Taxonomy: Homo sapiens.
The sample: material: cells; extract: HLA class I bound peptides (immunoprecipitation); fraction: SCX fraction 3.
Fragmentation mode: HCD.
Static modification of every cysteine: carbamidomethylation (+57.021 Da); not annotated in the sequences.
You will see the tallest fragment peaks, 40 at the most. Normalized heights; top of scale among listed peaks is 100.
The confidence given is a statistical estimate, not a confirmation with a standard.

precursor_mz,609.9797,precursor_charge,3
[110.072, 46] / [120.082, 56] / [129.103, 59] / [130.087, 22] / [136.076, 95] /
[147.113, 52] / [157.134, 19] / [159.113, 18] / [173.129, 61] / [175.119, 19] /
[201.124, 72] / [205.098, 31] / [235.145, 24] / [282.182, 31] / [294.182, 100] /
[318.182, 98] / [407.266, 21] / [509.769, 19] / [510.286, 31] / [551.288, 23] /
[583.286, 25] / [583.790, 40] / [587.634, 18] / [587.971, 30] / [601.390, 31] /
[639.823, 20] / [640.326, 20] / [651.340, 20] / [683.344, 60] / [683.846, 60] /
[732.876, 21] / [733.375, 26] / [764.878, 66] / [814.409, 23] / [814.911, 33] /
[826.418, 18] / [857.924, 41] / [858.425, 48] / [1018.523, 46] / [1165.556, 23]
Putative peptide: ISVYSIM[Oxidation]GGSTDGLRQK
Certainty: confident, 99%
Could also be: none
Modified residues: oxidation on M7
Formula: C77H130N22O27S
Monoisotopic mass: 1826.9196 Da
Error: -1.3 ppm
Intensity explained: 60%
Cleavages seen: 8 of 16
Organism: Homo sapiens
Ion assignments: 147.113 -> y(1), 1018.523 -> y(10), 509.769 -> y(10)^2, 1165.556 -> y(11), 583.286 -> y(11)^2, 639.823 -> y(12)^2, 683.344 -> y(13)^2, 764.878 -> y(14)^2, 814.409 -> y(15)^2, 857.924 -> y(16)^2, 201.124 -> b(2), 129.103 -> y(1)-H2O, 130.087 -> y(1)-NH3, 551.288 -> y(11)-CH4SO^2, 732.876 -> y(14)-CH4SO^2, 282.182 -> b(3)-H2O, 173.129 -> a(2), 136.076 -> imm Y, 640.326 -> y(12)^2 13C, 683.846 -> y(13)^2 13C, 733.375 -> y(14)-CH4SO^2 13C, 814.911 -> y(15)^2 13C, 858.425 -> y(16)^2 13C